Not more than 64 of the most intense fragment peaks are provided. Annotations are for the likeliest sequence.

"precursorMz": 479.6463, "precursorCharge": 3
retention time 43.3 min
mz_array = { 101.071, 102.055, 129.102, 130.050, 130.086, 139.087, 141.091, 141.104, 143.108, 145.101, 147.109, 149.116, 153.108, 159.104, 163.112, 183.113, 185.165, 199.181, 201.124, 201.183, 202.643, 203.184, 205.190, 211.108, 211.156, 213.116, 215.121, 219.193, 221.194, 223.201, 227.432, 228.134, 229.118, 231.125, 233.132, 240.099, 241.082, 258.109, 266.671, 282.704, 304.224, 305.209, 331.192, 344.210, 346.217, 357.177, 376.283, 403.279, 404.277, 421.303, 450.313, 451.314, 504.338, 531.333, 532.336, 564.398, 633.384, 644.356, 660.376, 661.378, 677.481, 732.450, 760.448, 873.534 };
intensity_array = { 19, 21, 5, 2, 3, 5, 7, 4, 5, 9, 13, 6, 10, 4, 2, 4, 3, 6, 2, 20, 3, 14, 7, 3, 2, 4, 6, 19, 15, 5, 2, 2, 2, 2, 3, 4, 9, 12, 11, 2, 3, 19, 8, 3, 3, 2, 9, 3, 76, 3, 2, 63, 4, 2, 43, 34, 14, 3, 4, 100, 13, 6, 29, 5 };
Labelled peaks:
451.314,y1
564.398,y2
282.704,y2²⁺
677.481,y3
404.277,b1
532.336,b2
661.378,b3
760.448,b4
873.534,b5
644.356,b3-NH3
376.283,a1
504.338,a2
633.384,a3
732.450,a4
201.124,EV-CO internal
211.108,EV-H2O internal
229.118,EV internal
258.109,QE internal
357.177,QEV internal
101.071,immonium Q
102.055,immonium E
305.209,intact tag
Putative peptide: [+304.2054]-VQEVLLK[+304.2054] (almost certain)
Chemical formula: C52[13C]14H117N15[15N]2O17
Calculated monoisotopic mass: 1435.9224 Da
Precursor mass error: -3.7 ppm
Explained intensity: 66%
Bond coverage: 6 of 6
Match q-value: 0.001

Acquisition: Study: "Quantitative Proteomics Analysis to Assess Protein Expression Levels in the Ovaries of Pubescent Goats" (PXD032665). The biological material was derived from Capra hircus. Sample details: strain: Anhui white goat; material: ovary; itraq mix: prepubertal and pubertal ovaries. For digestion, trypsin was used. Instrument: Q Exactive HF.